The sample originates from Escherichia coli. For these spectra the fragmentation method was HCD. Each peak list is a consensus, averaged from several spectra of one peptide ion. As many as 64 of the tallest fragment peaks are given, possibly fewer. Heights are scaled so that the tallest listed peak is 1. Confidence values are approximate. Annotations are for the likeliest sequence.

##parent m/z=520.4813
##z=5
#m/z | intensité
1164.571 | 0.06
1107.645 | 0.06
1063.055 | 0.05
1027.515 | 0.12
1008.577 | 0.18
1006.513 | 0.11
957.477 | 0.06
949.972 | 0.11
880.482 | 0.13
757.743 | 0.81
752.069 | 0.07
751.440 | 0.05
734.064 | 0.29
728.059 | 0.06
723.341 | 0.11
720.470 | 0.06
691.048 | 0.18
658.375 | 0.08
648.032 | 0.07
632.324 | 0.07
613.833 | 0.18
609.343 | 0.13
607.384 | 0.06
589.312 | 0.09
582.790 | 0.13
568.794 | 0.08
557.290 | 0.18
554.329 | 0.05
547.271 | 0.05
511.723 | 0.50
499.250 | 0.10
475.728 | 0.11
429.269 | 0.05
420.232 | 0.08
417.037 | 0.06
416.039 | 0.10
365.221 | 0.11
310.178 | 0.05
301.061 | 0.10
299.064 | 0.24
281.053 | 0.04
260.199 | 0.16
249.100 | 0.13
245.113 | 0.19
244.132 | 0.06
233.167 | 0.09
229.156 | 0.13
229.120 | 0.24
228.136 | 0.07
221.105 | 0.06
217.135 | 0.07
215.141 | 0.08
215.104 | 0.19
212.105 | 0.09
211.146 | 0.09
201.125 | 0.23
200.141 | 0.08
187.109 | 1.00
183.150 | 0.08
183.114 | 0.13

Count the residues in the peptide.
Number of residues: 22.

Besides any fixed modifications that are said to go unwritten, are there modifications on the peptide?
No reportable modification.

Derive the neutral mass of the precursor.
The expression (m/z − 1.00728) × 5 evaluates to 2597.370 Da.

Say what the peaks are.
260.199 y2 +LK, 751.440 y6, 880.482 y7 +E, 1008.577 y8 +K, 1107.645 y9 +V, 554.329 y9(2+), 658.375 y11(2+) +AH, 648.032 y16(3+), 691.048 y17(3+) +E, 734.064 y18(3+) +E, 757.743 y19(3+) +A, 229.120 b2 +ID, 310.178 b3-H2O, 201.125 a2

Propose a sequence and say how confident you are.
IDVAEELDRLEAHVKETYNILK
Confidence: secure

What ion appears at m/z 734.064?
The identity of the m/z 734.064 peak is y18(3+): the last 18 residues (EELDRLEAHVKETYNILK), charge 3+.